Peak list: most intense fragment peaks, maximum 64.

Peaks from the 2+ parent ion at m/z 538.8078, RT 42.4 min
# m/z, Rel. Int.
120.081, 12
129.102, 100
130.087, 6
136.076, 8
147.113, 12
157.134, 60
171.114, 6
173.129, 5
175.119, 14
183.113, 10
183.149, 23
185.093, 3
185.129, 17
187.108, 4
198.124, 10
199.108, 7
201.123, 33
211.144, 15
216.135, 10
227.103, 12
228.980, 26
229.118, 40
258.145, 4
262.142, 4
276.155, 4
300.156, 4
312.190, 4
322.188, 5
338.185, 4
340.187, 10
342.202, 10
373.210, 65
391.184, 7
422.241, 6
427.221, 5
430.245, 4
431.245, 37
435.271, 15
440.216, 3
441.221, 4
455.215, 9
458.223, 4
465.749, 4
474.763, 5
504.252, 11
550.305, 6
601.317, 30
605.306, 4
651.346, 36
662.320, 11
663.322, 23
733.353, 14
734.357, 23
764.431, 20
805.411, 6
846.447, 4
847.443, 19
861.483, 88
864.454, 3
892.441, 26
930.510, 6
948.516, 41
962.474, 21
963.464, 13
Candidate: KSPLTDLFR - 0.99
Precursor error: -1.4 ppm | Matched intensity: 30% | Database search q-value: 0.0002 | Neutral mass: 1075.601 Da | Order not fixed by the main ion series: T5-D6
Identified fragments: y_1 = 175.119, y_2 = 322.188, y_3 = 435.271, y_5 = 651.346, y_6 = 764.431, y_7 = 861.483, y_7^2 = 431.245, y_8 = 948.516, y_8^2 = 474.763, b_2 = 216.135, y_7-H2O^2 = 422.241, y_8-H2O = 930.510, b_2-H2O = 198.124, b_2-NH3 = 199.108, internal PLT = 312.190, internal PLTD = 427.221, F immonium = 120.081

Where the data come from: Sample conditions: organism: Metallosphaera javensis; material: whole cells; treatment: none (host monoculture). Digestion: trypsin. Instrument: Orbitrap Exploris 480; fragmentation: HCD.